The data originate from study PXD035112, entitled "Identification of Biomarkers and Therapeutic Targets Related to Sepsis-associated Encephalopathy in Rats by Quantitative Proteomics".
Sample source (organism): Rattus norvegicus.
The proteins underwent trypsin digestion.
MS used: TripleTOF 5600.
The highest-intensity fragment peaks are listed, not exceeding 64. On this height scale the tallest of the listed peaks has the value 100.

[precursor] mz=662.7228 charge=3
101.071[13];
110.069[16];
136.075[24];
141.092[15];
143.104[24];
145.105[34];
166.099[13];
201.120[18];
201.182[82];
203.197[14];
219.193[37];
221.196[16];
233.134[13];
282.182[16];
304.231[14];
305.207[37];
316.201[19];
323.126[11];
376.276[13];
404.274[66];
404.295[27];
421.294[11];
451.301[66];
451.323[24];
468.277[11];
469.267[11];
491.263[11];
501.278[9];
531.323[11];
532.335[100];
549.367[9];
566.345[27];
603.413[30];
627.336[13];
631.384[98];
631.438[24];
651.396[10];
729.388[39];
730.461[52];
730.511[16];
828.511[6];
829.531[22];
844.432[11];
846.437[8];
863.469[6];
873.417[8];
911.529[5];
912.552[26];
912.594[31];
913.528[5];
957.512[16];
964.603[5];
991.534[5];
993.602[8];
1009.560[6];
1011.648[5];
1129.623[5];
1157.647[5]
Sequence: (itraq8)-VQVVVTVLDYDK(itraq8) [0.99]
Formula: C77[13C]14H152N20[15N]2O26
Monoisotopic mass: 1985.1659 Da
Intensity explained: 34%
Backbone bonds with an ion: 8 of 11
Stretches of unproven order: T6-V7, D9-Y10
Marked peaks: 532.335 b2, 404.274 b1, 730.461 b4, 912.594 b6-H2O, 603.413 a3, 566.345 y2, 451.323 y1, 136.075 imm(Y), 829.531 b5, 957.512 y5, 376.276 a1, 101.071 imm(Q), 844.432 y4, 1157.647 y7, 1011.648 b7-H2O